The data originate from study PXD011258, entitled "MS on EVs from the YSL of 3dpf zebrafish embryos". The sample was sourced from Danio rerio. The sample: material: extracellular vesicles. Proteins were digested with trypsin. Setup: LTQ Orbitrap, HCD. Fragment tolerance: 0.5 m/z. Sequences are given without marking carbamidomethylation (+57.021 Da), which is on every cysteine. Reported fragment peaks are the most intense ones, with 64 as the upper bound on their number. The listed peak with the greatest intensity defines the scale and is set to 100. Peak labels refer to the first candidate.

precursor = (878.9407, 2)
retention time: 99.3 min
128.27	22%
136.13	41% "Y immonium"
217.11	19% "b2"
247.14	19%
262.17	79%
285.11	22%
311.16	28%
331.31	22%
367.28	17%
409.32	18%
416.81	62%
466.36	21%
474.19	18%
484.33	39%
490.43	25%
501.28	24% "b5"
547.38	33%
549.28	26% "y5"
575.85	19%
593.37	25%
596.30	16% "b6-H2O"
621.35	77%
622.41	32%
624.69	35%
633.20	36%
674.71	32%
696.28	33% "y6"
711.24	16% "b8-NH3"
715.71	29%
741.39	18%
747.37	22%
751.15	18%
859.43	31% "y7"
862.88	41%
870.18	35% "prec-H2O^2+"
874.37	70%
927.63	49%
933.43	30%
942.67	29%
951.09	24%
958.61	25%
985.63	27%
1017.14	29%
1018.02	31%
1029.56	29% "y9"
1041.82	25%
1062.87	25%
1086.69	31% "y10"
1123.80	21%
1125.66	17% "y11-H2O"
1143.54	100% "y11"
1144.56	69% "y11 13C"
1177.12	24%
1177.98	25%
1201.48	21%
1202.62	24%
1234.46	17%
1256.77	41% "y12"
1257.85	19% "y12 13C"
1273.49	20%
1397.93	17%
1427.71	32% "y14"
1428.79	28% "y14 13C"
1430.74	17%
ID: TDIGNLGGGIYFSDSLK
Confidence in the match: 99%
Modified residues: none; Molecular formula: C78H121N19O27; Explained intensity: 31%; Bond coverage: 9 of 16; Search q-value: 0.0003; Protein match: Poly [ADP-ribose] polymerase (parp4, A0A8M6Z886); Order not shown by the fragments: T1-D2, G4-N5, G9-I10, S13-K17